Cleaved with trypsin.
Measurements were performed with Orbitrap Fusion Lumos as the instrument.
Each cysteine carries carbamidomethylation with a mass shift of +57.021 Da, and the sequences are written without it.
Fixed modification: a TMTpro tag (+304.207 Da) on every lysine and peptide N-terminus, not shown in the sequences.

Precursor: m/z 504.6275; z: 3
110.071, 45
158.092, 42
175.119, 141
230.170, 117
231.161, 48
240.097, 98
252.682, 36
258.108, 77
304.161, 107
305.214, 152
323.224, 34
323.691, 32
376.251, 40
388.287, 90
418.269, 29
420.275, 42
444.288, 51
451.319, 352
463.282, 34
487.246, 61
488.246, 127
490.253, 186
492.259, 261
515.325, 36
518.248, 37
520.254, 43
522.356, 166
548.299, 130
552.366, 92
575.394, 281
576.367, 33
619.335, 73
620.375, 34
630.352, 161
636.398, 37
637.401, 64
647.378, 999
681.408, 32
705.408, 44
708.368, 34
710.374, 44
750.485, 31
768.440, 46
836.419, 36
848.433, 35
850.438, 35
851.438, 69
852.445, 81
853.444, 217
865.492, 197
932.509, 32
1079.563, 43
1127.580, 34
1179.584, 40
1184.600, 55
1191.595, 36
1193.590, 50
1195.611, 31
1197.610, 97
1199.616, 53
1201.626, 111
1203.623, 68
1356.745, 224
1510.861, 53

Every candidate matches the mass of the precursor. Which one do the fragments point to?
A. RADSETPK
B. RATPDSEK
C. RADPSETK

The answer is C.

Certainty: 99%
Labelled peaks:
647.378	b3+
451.319	y1+
865.492	y5+
630.352	b3-NH3+
305.214	whole tag
552.366	y2+
231.161	b1++
768.440	y4+
515.325	b2-NH3+
681.408	y3+